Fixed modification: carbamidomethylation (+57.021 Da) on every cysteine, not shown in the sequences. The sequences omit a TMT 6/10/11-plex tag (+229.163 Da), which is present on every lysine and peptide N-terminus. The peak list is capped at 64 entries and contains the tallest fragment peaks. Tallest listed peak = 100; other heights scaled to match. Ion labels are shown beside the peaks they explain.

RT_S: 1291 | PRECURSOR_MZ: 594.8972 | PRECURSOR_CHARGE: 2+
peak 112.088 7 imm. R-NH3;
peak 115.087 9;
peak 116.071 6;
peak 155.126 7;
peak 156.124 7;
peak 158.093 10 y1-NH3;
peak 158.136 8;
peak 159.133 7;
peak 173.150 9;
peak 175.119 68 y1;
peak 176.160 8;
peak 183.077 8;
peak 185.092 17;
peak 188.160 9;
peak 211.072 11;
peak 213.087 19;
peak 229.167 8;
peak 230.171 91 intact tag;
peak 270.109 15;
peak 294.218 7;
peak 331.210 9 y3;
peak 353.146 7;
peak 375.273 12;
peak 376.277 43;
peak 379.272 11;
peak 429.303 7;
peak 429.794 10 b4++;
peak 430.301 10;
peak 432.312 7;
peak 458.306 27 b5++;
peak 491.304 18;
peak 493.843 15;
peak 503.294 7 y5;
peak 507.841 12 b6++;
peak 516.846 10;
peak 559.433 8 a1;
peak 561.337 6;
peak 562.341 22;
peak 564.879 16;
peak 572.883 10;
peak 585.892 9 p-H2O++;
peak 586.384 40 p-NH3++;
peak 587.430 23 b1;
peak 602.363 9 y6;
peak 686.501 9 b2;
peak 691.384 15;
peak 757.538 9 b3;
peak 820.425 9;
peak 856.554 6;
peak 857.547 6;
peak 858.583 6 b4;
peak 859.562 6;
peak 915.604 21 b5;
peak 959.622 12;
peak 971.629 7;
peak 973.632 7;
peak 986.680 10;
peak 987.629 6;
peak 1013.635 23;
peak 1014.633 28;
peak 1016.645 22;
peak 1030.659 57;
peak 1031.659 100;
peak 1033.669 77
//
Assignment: KVATGVR (99%)
Modifications: only the fixed ones | Calculated monoisotopic mass: 1187.7756 Da | Precursor error: +3.6 ppm | Matched intensity: 34% | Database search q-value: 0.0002 | Protein match: Protein kinase C and casein kinase II substrate protein 3 (Pacsin3, Q99JB8) | Protein positions: 361-367 | Organism: Mus musculus | Observed mass: 1187.780 Da | Order taken from the database: none

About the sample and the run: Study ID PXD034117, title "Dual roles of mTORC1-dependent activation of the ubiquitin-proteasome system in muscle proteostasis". Source species: Mus musculus. The sample: material: skeletal muscle. The peptides result from digestion with trypsin. Acquisition instrument: Q Exactive HF.